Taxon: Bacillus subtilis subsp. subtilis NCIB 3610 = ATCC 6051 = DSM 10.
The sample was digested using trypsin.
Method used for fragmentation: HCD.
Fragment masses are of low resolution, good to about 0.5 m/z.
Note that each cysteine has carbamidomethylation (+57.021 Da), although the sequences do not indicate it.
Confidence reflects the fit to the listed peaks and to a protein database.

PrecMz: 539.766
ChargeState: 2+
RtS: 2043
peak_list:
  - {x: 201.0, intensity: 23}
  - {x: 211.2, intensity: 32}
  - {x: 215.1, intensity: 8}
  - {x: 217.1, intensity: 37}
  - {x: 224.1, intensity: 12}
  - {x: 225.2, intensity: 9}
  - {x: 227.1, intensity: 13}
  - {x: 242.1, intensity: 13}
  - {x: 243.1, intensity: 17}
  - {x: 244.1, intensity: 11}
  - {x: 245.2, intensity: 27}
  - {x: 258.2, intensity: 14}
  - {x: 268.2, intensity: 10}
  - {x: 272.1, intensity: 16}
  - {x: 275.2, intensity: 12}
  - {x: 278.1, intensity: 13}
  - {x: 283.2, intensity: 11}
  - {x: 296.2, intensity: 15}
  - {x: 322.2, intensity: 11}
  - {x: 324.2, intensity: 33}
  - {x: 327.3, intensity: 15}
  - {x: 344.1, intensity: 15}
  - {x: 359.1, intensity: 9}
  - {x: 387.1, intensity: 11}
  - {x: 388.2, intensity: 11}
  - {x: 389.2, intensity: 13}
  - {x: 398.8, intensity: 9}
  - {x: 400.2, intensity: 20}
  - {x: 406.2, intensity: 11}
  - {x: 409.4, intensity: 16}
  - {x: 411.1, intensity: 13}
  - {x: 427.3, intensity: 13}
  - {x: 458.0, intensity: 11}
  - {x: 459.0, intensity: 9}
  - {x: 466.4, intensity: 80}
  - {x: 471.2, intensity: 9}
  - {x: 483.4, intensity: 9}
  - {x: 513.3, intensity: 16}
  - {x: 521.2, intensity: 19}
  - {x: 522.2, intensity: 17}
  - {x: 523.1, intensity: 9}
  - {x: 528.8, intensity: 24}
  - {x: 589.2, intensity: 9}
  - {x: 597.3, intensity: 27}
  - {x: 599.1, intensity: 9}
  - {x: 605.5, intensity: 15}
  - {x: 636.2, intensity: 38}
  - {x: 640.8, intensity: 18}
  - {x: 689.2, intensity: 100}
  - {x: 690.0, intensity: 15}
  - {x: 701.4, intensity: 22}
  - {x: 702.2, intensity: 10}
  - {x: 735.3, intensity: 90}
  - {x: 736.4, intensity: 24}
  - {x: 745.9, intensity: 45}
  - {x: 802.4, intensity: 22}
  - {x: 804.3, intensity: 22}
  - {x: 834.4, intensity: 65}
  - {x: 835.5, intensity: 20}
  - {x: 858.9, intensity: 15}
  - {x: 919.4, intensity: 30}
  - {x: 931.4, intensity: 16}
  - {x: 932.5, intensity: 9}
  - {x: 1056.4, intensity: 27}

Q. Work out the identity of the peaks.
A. 278.1 [y2]; 406.2 [y3]; 521.2 [y4]; 636.2 [y5]; 735.3 [y6]; 834.4 [y7]; 931.4 [y8]; 466.4 [y8(2+)]; 245.2 [b2]; 344.1 [b3]; 389.2 [y3-NH3]; 227.1 [b2-H2O]; 217.1 [a2]; 736.4 [y6+i]; 835.5 [y7+i]

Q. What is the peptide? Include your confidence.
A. FPVVDDQMK - secure, 99%

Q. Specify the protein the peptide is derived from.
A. Uncharacterized protein YtoI (ytoI, O34921), residues 225 to 233.

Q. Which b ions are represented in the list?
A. b2 and b3.

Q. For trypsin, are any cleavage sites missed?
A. None were missed.